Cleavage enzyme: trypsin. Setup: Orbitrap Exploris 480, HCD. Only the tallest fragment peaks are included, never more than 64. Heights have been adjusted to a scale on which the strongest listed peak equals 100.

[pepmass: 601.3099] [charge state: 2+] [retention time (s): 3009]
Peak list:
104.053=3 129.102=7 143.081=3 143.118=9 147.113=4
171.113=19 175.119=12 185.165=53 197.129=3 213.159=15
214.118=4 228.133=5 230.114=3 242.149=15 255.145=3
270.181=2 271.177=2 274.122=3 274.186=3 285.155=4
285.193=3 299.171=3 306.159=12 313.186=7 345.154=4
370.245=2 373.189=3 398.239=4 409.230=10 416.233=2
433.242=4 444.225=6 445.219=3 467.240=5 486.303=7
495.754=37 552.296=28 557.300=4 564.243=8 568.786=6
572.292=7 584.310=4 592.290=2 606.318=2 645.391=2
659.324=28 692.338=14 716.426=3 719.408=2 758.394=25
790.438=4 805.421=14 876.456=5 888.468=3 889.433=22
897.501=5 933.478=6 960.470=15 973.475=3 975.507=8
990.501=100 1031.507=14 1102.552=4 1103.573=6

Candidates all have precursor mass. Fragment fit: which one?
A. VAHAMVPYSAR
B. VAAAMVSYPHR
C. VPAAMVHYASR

Candidate B, VAAAMVSYPHR.

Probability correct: 99%
Fragment matches:
| m/z | ion |
|---|---|
| 175.119 | y1 |
| 409.230 | y3 |
| 572.292 | y4 |
| 659.324 | y5 |
| 758.394 | y6 |
| 889.433 | y7 |
| 445.219 | y7++ |
| 960.470 | y8 |
| 1031.507 | y9 |
| 1102.552 | y10 |
| 171.113 | b2 |
| 242.149 | b3 |
| 313.186 | b4 |
| 444.225 | b5 |
| 143.118 | a2 |
| 285.193 | a4 |
| 416.233 | a5 |
| 214.118 | int(AAA) |
| 274.122 | int(AAM) |
| 373.189 | int(AAMV) |
| 104.053 | imm(M) |
Looks chimeric with: VIGGALKEEMR [z=2] - b2 213.159, b3 270.181, y2 306.159, b5 398.239, y4 564.243, y5 692.338, y6 805.421, y7 876.456, b9 897.501, y8 933.478, y9 990.501